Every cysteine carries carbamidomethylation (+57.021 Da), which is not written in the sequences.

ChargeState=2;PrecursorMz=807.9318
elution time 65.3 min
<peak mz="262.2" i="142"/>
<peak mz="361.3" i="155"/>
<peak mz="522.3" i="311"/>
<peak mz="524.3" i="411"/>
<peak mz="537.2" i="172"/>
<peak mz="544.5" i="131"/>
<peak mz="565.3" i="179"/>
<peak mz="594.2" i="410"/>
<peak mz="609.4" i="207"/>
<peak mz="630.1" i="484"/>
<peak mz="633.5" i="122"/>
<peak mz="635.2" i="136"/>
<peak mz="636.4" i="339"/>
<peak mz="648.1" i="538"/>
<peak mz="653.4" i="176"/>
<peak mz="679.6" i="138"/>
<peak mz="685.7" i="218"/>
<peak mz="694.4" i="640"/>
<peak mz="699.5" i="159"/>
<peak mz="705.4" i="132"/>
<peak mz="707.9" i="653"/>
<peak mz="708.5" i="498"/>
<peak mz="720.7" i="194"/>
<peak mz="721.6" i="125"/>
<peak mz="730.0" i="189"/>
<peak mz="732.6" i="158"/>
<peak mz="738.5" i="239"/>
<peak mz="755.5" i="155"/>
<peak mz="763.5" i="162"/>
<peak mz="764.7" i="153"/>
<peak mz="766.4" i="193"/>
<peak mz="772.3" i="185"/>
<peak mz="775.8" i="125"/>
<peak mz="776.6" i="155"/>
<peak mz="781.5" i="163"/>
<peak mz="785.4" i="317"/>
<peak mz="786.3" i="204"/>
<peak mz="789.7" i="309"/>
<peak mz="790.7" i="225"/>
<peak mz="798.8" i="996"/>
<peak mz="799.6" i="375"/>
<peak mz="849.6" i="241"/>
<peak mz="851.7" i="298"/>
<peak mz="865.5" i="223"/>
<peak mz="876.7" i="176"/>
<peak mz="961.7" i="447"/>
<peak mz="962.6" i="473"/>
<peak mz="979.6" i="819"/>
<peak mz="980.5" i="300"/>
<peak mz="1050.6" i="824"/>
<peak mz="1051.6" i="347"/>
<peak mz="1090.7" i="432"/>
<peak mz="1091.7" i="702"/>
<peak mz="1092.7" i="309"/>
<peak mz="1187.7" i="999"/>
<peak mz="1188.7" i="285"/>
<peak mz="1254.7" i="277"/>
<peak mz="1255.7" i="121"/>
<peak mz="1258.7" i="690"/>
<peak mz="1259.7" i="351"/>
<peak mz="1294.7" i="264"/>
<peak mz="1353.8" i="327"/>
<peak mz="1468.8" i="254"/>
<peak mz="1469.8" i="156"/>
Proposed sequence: SIGVAHANVIEYVDK (confidence 0.99)
Calculated mass: 1613.8413 Da | Share of listed intensity explained: 58% | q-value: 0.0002 | Measured neutral mass: 1613.849 Da
Interpreted peaks:
1187.7	y10
798.8	precursor-H2O^2+
1050.6	y9
979.6	y8
1091.7	b11
1258.7	y11
707.9	y13^2+
630.1	y11^2+
962.6	b10
524.3	y4
1259.7	y11 isotope
1051.6	y9 isotope
636.4	b7
1353.8	b13
1092.7	b11 isotope
980.5	y8 isotope
1188.7	y10 isotope
1254.7	b12
1468.8	b14
849.6	b9
865.5	y7
766.4	y6
565.3	b6
653.4	y5
1469.8	b14 isotope
361.3	y3
755.5	y14-H2O^2+
262.2	y2
679.6	y12^2+
1255.7	b12 isotope

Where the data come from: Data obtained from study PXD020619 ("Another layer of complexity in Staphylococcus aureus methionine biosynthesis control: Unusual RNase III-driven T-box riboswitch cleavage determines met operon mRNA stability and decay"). Sample from Staphylococcus aureus subsp. aureus str. Newman. Recorded for this sample: strain: Newman; material: cells; medium: chemically defined medium without methionine; treatment: methionine addition after methionine deprivation; dose: 10 mM methionine; time: 60 min after methionine addition; method: Orbitrap Elite, label-free. Proteins were proteolysed with trypsin. Ion dissociation was performed by CID. Fragments were measured at unit resolution, so match them within 0.5 m/z.